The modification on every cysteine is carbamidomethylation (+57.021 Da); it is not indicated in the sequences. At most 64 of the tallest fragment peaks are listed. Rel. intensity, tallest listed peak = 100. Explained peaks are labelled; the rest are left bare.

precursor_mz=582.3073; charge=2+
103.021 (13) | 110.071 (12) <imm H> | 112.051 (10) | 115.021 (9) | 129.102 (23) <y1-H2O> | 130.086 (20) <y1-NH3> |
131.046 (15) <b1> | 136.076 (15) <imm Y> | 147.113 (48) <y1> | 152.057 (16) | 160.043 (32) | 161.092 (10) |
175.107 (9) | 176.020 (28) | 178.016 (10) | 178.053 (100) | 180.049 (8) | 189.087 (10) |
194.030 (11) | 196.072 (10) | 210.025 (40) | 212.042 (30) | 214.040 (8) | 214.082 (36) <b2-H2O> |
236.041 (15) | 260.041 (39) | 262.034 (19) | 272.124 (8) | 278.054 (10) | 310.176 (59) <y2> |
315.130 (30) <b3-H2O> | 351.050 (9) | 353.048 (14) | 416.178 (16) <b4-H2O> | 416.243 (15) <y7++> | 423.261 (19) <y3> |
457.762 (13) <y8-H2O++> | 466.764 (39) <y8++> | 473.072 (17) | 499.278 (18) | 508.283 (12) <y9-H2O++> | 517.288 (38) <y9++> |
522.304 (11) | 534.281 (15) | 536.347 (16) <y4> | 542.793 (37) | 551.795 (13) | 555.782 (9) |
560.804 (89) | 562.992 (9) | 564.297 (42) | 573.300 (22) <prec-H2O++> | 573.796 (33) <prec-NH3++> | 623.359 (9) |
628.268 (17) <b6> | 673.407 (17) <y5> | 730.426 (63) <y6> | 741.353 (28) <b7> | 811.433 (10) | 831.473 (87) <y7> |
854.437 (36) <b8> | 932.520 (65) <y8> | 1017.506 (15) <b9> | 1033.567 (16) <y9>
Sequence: (carb)-STTTGHLIYK
Est. probability: 90%
Modifications: carbamylation on the N-terminus | Formula: C51H82N14O17 | Precursor error: +1.6 ppm | Precursor neutral mass: 1162.600 Da | Residues the ladder does not order: none

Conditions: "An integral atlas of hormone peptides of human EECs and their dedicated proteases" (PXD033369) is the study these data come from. Taxonomy: Homo sapiens. The sample: genotype: CPE knockout. The proteins were cleaved with trypsin. Mass spectrometer used: Orbitrap Exploris 480.